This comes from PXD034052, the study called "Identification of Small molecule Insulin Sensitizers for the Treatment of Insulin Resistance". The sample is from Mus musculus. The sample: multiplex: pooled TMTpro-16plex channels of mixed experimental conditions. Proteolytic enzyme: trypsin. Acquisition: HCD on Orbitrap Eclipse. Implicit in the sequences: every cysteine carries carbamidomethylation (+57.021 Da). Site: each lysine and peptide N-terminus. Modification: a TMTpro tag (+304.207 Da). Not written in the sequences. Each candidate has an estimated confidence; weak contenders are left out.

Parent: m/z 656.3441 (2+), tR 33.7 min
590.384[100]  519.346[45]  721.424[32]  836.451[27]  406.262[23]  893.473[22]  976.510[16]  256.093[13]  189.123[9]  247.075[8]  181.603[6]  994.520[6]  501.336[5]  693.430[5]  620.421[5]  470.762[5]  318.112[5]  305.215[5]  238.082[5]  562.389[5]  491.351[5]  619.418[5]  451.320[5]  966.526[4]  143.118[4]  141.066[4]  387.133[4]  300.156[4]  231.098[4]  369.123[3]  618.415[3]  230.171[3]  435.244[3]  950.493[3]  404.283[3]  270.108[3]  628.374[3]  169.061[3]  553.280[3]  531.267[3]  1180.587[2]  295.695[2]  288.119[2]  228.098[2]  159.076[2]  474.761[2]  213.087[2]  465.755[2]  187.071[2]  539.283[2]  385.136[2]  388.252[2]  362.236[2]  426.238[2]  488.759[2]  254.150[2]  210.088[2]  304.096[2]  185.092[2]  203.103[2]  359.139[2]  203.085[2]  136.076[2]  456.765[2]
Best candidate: TIAMDGTEGL [99%]
Modifications: only the fixed ones | Precursor mass error: +1.8 ppm | Intensity explained: 76% | Bonds covered: 9 of 9 | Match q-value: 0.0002 | From protein: ATP synthase F(1) complex catalytic subunit beta, mitochondrial (Atp5f1b, P56480) | Location: 110-119 | Measured neutral mass: 1310.674 Da
Matched peaks:
590.384  b3+
519.346  b2+
721.424  b4+
836.451  b5+
406.262  b1+
893.473  b6+
976.510  b7-H2O+
189.123  y2+
247.075  internal MD
994.520  b7+
501.336  b2-H2O+
693.430  a4+
318.112  internal AMD
305.215  intact tag
562.389  a3+
491.351  a2+
966.526  a7+
141.066  internal GT-H2O
300.156  y3-H2O+
231.098  internal TE
270.108  internal GTE-H2O
169.061  internal EG-H2O
1180.587  b9+
288.119  internal GTE
159.076  internal GT
213.087  internal TE-H2O
187.071  internal EG
304.096  internal MDG
203.103  internal TE-CO
203.085  internal AM